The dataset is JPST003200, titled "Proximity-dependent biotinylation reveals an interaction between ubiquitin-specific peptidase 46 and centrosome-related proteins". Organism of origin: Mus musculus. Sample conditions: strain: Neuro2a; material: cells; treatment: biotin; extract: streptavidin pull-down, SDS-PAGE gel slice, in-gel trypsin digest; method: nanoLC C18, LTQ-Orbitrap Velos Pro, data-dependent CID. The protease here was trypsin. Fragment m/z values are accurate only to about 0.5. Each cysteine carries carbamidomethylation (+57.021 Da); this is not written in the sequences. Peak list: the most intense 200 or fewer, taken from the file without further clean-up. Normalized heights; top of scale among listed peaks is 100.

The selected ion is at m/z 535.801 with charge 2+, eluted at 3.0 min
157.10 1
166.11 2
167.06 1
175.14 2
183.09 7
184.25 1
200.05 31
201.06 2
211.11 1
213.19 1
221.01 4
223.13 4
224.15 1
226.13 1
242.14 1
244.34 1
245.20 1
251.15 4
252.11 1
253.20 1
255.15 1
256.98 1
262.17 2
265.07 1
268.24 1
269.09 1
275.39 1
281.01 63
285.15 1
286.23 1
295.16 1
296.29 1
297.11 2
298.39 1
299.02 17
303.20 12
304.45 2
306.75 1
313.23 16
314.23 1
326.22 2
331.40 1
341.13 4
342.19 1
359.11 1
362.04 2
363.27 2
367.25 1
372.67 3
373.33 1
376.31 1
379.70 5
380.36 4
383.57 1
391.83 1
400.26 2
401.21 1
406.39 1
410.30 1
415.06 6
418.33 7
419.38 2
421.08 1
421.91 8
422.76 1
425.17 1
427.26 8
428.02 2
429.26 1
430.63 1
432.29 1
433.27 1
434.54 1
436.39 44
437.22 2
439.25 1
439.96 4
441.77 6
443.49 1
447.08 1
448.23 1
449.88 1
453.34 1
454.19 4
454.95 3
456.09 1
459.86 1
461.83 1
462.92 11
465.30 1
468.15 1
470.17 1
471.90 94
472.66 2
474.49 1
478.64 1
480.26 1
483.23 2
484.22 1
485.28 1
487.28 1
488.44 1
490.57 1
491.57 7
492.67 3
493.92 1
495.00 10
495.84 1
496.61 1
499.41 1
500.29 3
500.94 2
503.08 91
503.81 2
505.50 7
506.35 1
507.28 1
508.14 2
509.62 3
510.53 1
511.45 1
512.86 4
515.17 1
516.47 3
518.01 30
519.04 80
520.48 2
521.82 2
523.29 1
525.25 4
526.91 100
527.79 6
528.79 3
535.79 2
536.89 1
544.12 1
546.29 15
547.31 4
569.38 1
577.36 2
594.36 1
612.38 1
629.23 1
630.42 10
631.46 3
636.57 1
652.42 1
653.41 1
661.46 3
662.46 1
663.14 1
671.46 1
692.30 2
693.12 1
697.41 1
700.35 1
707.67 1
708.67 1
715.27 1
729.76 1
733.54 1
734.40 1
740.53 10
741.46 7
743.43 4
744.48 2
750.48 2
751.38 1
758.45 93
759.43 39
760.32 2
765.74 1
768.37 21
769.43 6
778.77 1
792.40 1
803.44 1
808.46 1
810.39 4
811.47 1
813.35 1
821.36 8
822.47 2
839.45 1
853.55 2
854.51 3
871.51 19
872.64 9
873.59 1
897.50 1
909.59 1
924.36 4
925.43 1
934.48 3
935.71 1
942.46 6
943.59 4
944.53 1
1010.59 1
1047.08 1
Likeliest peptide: AQLPDKDRK
Confidence: 0.99
Not ruled out: -
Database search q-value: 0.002; From protein: Acetyl-CoA carboxylase 2 (Acacb, E9Q4Z2); Neutral mass: 1069.587 Da; Order not shown by the fragments: P4-D5
Assignments: y2 = 303.20, y3 = 418.33, y4 = 546.29, y6 = 758.45, y6++ = 379.70, y7 = 871.51, y7++ = 436.39, y8++ = 500.29, b2 = 200.05, b3 = 313.23, b5 = 525.25, b7 = 768.37, b8++ = 462.92, y7-NH3 = 854.51, b2-NH3 = 183.09, b5-NH3 = 508.14, precursor-H2O++ = 526.91, y3 13C = 419.38, y4 13C = 547.31, y6 13C = 759.43, b7 13C = 769.43, y7 13C = 872.64